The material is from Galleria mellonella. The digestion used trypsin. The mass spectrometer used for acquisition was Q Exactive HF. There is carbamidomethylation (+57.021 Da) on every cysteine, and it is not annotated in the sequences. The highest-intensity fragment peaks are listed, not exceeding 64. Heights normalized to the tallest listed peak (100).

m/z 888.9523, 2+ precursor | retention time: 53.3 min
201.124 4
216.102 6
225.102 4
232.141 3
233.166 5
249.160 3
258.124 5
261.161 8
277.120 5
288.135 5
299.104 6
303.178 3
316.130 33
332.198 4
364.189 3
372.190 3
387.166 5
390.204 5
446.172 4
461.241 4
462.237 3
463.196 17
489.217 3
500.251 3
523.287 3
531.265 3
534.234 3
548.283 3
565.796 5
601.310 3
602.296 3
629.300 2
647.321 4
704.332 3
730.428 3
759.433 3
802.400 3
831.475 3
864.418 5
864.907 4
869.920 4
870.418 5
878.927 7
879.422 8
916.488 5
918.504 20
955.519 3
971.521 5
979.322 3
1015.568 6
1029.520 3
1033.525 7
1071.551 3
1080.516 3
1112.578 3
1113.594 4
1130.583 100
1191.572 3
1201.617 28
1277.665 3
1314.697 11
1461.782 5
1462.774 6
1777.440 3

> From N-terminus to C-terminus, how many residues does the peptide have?
Length: 15 residues.

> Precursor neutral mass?
The value is 1775.890 Da, the product of (m/z − 1.00728) and 2.

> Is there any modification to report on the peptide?
None.

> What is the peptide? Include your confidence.
* WEFLAPDSTNTVLQR - 99%

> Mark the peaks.
y2 +QR	303.178
y6	730.428
y7 +T	831.475
y8 +S	918.504
y9 +D	1033.525
y10 +P	1130.583
y10²⁺	565.796
y11 +A	1201.617
y11²⁺	601.310
y12 +L	1314.697
y13 +F	1461.782
b2 +WE	316.130
b3 +F	463.196
b5 +LA	647.321
y10-H2O	1112.578
b5-H2O	629.300
a2	288.135
TV internal	201.124
FL-CO internal	233.166
FL internal	261.161
EF internal	277.120
FLA internal	332.198
EFL-H2O internal	372.190
EFL internal	390.204
EFLA internal	461.241
y13+i	1462.774

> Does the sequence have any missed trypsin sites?
None were missed.

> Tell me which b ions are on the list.
b2, b3 and b5.

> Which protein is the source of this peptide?
Hemicentin-1-like (LOC113512044, A0A6J1WK37), residues 810 to 824.

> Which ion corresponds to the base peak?
m/z: 1130.583 | Ion: y10 | Description: the last 10 residues (PDSTNTVLQR), charge 1+